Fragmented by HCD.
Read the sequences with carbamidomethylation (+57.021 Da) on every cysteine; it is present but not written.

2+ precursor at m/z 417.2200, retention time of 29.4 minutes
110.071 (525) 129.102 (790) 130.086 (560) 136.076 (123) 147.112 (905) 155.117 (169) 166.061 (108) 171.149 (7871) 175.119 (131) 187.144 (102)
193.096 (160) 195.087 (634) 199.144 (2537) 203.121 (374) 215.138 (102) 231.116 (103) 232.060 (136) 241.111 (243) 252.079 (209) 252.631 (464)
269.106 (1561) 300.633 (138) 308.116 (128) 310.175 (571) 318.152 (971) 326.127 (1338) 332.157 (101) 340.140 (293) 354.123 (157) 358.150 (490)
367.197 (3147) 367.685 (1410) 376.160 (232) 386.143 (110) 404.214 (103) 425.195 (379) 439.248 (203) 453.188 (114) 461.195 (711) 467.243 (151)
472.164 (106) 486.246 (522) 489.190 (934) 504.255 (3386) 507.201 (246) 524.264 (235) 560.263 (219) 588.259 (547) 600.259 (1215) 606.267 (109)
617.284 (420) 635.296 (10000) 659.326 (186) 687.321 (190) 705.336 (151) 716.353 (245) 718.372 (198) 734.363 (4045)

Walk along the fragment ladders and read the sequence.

Since the precursor at m/z 417.2200 has charge 2+, its neutral mass is 832.425 Da.

Stepping through the y ions from the C-terminus, beginning from water plus a proton (19.018):
y1 147.112: +128.094 = K
y2 310.175: +163.063 = Y
y3 367.197: +57.022 = G
y4 504.255: +137.058 = H
y5 635.296: +131.041 = M
y6 734.363: +99.067 = V
Final y -> MH+: 99.07 = V

From the N-terminus, the b series, with one proton (1.007) as its origin:
b2 199.144: +198.137 = tentatively V + V
b4 467.243: +268.099 = possibly H + M (order not shown)
b5 524.264: +57.021 = G
b6 687.321: +163.057 = Y
Subtract the last b ion from the whole peptide (MH+, less water): 128.10 = K

With a calculated mass of 832.427 Da, VVMHGYK is the matched peptide.

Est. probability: 0.99
Interpreted peaks: 110.071 imm(H) | 129.102 y1-H2O | 130.086 y1-NH3 | 136.076 imm(Y) | 147.112 y1 | 171.149 a2 | 195.087 HG internal | 199.144 b2 | 203.121 VM-CO internal | 231.116 VM internal | 241.111 MH-CO internal | 252.631 y4^2+ | 269.106 MH internal | 310.175 y2 | 318.152 y5^2+ | 326.127 MHG internal | 358.150 HGY internal | 367.197 y3 | 367.685 y6^2+ | 425.195 VMHG internal | 439.248 a4 | 467.243 b4 | 486.246 y4-H2O | 489.190 MHGY internal | 504.255 y4 | 524.264 b5 | 635.296 y5 | 687.321 b6 | 734.363 y6